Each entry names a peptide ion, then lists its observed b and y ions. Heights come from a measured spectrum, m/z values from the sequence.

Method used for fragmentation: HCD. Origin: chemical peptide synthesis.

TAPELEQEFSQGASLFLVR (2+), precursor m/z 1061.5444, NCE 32
175.119 [40] <y1>; 387.271 [13] <y3>; 534.340 [14] <y4>;
734.456 [34] <y6>; 805.493 [8] <y7>; 862.515 [49] <y8>;
975.502 [38] <y17^2+>; 990.573 [27] <y9>; 1077.605 [86] <y10>;
1224.674 [100] <y11>; 1353.716 [57] <y12>; 1481.775 [51] <y13>;
1610.817 [51] <y14>

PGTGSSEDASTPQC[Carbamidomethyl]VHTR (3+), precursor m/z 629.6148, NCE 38
155.081 [16] <b2>; 175.119 [13] <y1>; 207.116 [4] <y3^2+>;
256.129 [8] <b3>; 256.651 [1] <y4^2+>; 276.167 [15] <y2>;
313.151 [6] <b4>; 336.666 [2] <y5^2+>; 400.183 [7] <b5>;
400.695 [2] <y6^2+>; 413.226 [25] <y3>; 449.222 [45] <y7^2+>;
487.215 [6] <b6>; 499.745 [3] <y8^2+>; 512.294 [18] <y4>;
616.257 [13] <b7>; 672.325 [48] <y5>; 731.284 [32] <b8>;
800.383 [23] <y6>; 802.321 [7] <b9>; 889.353 [4] <b10>;
897.436 [100] <y7>; 990.401 [2] <b11>; 998.484 [8] <y8>;
1085.516 [10] <y9>; 1156.553 [3] <y10>; 1271.580 [2] <y11>;
1400.622 [1] <y12>

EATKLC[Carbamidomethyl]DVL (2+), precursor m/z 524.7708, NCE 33
132.102 [100] <y1>; 201.087 [10] <b2>; 231.170 [15] <y2>;
302.135 [3] <b3>; 430.230 [8] <b4>; 506.228 [4] <y4>;
543.314 [14] <b5>; 703.344 [11] <b6>; 747.407 [8] <y6>;
818.371 [80] <b7>; 848.455 [15] <y7>; 917.440 [11] <b8>;
919.492 [3] <y8>

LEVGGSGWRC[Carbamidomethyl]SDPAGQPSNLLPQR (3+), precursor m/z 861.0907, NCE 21
175.119 [3] <y1>; 243.134 [42] <b2>; 303.178 [2] <y2>;
342.202 [10] <b3>; 399.224 [3] <b4>; 400.230 [61] <y3>;
456.245 [1] <b5>; 462.767 [69] <y8^2+>; 513.314 [15] <y4>;
526.796 [5] <y9^2+>; 543.277 [3] <b6>; 555.307 [3] <y10^2+>;
626.398 [5] <y5>; 639.352 [36] <y12^2+>; 652.788 [17] <b12^2+>;
696.865 [2] <y13^2+>; 701.314 [3] <b13^2+>; 736.833 [15] <b14^2+>;
740.441 [5] <y6>; 765.344 [9] <b15^2+>; 786.378 [2] <b8>;
827.473 [6] <y7>; 829.373 [73] <b16^2+>; 877.899 [3] <b17^2+>;
898.447 [5] <y16^2+>; 921.415 [2] <b18^2+>; 924.526 [100] <y8>;
942.479 [2] <b9>; 978.437 [4] <b19^2+>; 991.487 [3] <y17^2+>;
1019.997 [6] <y18^2+>; 1034.979 [13] <b20^2+>; 1052.585 [3] <y9>;
1091.521 [12] <b21^2+>; 1092.024 [25] <y20^2+>; 1102.510 [1] <b10>;
1109.606 [12] <y10>; 1120.535 [22] <y21^2+>; 1170.069 [20] <y22^2+>;
1180.643 [2] <y11>; 1189.542 [2] <b11>; 1277.696 [7] <y12>;
1304.569 [20] <b12>; 1472.659 [4] <b14>; 1529.680 [4] <b15>;
1657.739 [10] <b16>

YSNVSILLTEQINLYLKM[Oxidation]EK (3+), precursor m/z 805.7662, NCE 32
147.113 [41] <y1>; 251.103 [57] <b2>; 365.146 [95] <b3>;
423.191 [40] <y3>; 464.214 [46] <b4>; 551.286 [60] <y4>;
664.370 [45] <y5>; 763.400 [70] <y12^2+>; 819.942 [65] <y13^2+>;
827.433 [53] <y6>; 876.484 [87] <y14^2+>; 933.026 [28] <y15^2+>;
940.517 [28] <y7>; 976.542 [100] <y16^2+>; 1054.560 [87] <y8>;
1126.614 [23] <y19^2+>; 1167.644 [32] <y9>; 1295.703 [28] <y10>;
1424.745 [35] <y11>; 1525.793 [49] <y12>; 1638.877 [23] <y13>

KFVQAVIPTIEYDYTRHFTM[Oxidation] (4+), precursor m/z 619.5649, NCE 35
166.053 [87] <y1>; 252.152 [9] <b4^2+>; 267.101 [25] <y2>;
276.171 [3] <b2>; 287.671 [9] <b5^2+>; 337.205 [8] <b6^2+>;
354.168 [5] <y5^2+>; 414.169 [7] <y3>; 486.224 [4] <y7^2+>;
503.298 [13] <b4>; 543.737 [2] <y8^2+>; 551.228 [5] <y4>;
563.924 [32] <y13^3+>; 574.335 [87] <b5>; 625.269 [12] <y9^2+>;
673.403 [100] <b6>; 689.790 [14] <y10^2+>; 707.329 [6] <y5>;
746.332 [21] <y11^2+>; 786.487 [22] <b7>; 796.856 [19] <y12^2+>;
808.377 [10] <y6>; 845.383 [47] <y13^2+>; 901.925 [2] <y14^2+>;
971.440 [8] <y7>; 1086.467 [11] <y8>; 1249.531 [9] <y9>;
1378.573 [3] <y10>

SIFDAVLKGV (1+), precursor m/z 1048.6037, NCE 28
201.123 [6] <b2>; 303.203 [49] <y3>; 348.192 [2] <b3>;
416.287 [47] <y4>; 463.219 [19] <b4>; 515.355 [13] <y5>;
534.256 [84] <b5>; 586.392 [16] <y6>; 633.324 [100] <b6>;
746.408 [35] <b7>; 848.488 [10] <y8>; 874.503 [11] <b8>;
931.525 [41] <b9>

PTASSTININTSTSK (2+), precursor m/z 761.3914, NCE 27
147.113 [55] <y1>; 199.108 [70] <b2>; 234.145 [21] <y2>;
270.145 [46] <b3>; 357.177 [50] <b4>; 444.209 [31] <b5>;
523.272 [25] <y5>; 637.315 [52] <y6>; 750.399 [28] <y7>;
864.442 [100] <y8>; 977.526 [39] <y9>; 1078.574 [52] <y10>;
1165.606 [54] <y11>; 1252.638 [56] <y12>; 1323.675 [92] <y13>;
1424.723 [31] <y14>